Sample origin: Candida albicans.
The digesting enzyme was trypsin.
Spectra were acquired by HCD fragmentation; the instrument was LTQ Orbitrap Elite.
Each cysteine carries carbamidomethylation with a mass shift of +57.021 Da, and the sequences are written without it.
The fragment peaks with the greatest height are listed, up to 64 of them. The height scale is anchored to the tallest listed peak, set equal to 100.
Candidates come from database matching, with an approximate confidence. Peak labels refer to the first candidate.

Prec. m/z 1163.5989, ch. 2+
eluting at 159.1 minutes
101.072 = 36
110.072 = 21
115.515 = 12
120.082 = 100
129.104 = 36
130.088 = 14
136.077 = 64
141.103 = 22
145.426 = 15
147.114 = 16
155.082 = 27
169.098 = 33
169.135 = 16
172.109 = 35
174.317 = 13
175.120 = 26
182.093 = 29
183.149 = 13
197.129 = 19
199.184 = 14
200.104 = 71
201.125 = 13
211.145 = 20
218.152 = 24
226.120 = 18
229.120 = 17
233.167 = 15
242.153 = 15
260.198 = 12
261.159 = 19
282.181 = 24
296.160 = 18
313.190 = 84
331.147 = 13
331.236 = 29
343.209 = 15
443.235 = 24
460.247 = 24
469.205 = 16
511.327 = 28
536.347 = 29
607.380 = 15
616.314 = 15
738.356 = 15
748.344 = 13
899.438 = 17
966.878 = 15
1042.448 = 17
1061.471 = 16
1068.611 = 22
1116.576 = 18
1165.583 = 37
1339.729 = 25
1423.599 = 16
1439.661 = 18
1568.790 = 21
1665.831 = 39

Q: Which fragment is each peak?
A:
  147.114 y1
  218.152 y2
  331.236 y3
  607.380 y5
  1068.611 y9
  1339.729 y12
  1568.790 y14
  1665.831 y15
  200.104 b2
  313.190 b3
  460.247 b4
  129.104 y1-H2O
  130.088 y1-NH3
  201.125 y2-NH3
  182.093 b2-H2O
  296.160 b3-NH3
  443.235 b4-NH3
  101.072 a1
  172.109 a2
  233.167 int(IF-CO)
  261.159 int(IF)
  469.205 int(PNDAA)
  120.082 F immonium
  136.077 Y immonium

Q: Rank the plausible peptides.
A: QAIFSNPNDAAEYLANYIIAK
Reliability: 99%

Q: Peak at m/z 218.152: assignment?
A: m/z 218.152 represents y2, namely the last 2 residues (AK), charge 1+.

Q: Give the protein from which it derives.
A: Glucosamine-6-phosphate isomerase (NAG1, Q04802), residues 3 to 23.